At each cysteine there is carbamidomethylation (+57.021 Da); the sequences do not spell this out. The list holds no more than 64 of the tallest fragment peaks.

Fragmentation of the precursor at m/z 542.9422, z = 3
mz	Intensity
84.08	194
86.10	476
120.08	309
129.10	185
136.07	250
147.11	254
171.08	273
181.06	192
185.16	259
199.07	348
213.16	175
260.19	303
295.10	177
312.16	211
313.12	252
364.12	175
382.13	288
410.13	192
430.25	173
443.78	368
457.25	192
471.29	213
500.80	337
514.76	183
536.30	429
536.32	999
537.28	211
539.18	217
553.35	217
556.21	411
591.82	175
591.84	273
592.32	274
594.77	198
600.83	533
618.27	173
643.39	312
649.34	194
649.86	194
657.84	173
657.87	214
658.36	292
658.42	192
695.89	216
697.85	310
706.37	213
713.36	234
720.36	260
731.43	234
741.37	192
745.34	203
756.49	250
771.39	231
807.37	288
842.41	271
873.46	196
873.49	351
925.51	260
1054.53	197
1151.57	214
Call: [-17.0265]-QSNNEANLREEVLK, high, 99%
Modified residues: cyclisation to pyroglutamate on the N-terminus | Explained intensity: 39% | Bond coverage: 6 of 13 | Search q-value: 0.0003 | Measured neutral mass: 1625.805 Da | Stretches of unproven order: Q1-N3, L8-L13
What each peak is: {"y1": 147.11, "y7^2+": 443.78, "y8^2+": 500.80, "y9^2+": 536.32, "y10^2+": 600.83, "y11^2+": 657.87, "b3": 313.12, "b5": 556.21, "y4-NH3": 471.29, "y10-H2O^2+": 591.82, "y10-NH3^2+": 592.32, "y11-NH3^2+": 649.34, "y12-NH3^2+": 706.37, "b2-H2O": 181.06, "b3-H2O": 295.10, "b4-NH3": 410.13, "b5-NH3": 539.18, "a2": 171.08, "precursor-NH3^3+": 537.28, "L/I immonium": 86.10}

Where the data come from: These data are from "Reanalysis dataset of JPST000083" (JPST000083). Taxonomy: Homo sapiens. Deep proteome profiling of a human induced pluripotent stem cell line by single-shot LC-MS/MS on a two-meter monolithic silica C18 capillary column without prefractionation. there are no experimental groups. Sample details: strain: 414C2 induced pluripotent stem cell line; material: cells. Enzymatic digestion was performed using trypsin. The instrument in this experiment was TripleTOF 5600.